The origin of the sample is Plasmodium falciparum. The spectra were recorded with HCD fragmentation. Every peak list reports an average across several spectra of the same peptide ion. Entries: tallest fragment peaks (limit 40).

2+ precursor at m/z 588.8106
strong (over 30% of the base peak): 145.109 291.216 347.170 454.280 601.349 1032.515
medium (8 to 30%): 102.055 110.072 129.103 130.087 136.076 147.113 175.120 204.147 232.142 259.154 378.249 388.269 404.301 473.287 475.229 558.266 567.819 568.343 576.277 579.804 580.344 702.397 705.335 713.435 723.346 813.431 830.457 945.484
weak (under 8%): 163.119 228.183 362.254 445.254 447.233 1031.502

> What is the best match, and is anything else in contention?
- [+144.1021]-SDQTFYK[+144.1021] 0.99

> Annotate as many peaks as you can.
136.076: Imm-Y; 145.109: whole tag; 204.147: a1; 232.142: b1; 291.216: y1; 347.170: b2; 447.233: a3; 454.280: y2; 475.229: b3; 558.266: b4-H2O; 576.277: b4; 579.804: precursor-H2O++; 601.349: y3; 702.397: y4; 705.335: b5-H2O; 723.346: b5; 813.431: y5-NH3; 830.457: y5; 945.484: y6